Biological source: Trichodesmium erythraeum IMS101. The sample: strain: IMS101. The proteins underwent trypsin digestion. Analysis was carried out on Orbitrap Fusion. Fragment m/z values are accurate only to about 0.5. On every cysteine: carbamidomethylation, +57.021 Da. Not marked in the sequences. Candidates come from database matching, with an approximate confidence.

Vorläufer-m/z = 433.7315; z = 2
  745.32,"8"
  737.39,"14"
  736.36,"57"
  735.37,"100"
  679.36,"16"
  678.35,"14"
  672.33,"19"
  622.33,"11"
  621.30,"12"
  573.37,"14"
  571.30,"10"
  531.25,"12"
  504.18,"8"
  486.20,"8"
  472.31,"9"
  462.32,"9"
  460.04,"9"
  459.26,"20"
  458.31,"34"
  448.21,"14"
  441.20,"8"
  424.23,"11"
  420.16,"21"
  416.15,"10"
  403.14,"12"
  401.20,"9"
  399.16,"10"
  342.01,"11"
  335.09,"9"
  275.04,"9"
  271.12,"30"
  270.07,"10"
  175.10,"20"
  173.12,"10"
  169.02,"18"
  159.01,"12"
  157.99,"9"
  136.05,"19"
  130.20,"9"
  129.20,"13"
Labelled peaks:
136.05 → immonium Y
175.10 → y1
271.12 → y2-17
401.20 → y3
441.20 → y4-17
448.21 → b5-18
458.31 → y4
621.30 → y5
678.35 → y6
735.37 → y7
736.36 → y7 M+1
Shortlist:
* MGGYGLIR, 99%
Modified residues: none; Elemental formula: C38H63N11O10S; Calculated monoisotopic mass: 865.4480 Da; Error: +0.5 ppm; Explained intensity: 48%; Protein match: NAD(P)H-quinone oxidoreductase chain 4 2 (ndhD2, Q10ZG8); Location: 258-265; Observed mass: 865.448 Da; Order not fixed by the main ion series: none